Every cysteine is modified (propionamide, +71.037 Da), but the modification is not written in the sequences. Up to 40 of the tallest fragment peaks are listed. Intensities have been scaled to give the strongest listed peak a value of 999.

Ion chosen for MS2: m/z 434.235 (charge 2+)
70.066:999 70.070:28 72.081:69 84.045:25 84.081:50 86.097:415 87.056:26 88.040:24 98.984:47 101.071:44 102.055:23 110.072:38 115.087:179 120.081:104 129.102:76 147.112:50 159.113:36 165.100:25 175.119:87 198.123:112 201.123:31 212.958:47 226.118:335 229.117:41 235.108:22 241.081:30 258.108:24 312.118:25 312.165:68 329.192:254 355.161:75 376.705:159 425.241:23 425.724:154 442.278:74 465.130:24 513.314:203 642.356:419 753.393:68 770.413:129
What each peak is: y1 175.119 | y3 329.192 | y4 442.278 | y5 513.314 | y6 642.356 | y7 770.413 | b2 226.118 | b3 355.161 | y3-NH3 312.165 | y7-NH3 753.393 | y7-H2O++ 376.705 | a2 198.123 | prec-NH3++ 425.724 | internal QE 258.108 | Imm-P 70.066 | Imm-E-H2O 84.045 | Imm-L/I 86.097 | Imm-Q 101.071 | Imm-E 102.055
Sequence: PQEALPGR (confidence 99%)
Mods: none
Chemical formula: C37H62N12O12
Intensity explained: 79%
Bonds covered: 6 of 7
Organism: Bos taurus
Observed mass: 866.455 Da
Peptide ends: one end was not made by the enzyme
Residues whose order the peaks leave open: P6-G7

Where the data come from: The sample originates from Bos taurus. Recorded for this sample: strain: German Holstein; material: kidney cortex and medulla; medium: total mixed ration, 15% crude protein. Digestion protease: trypsin. The instrument used was Q Exactive HF.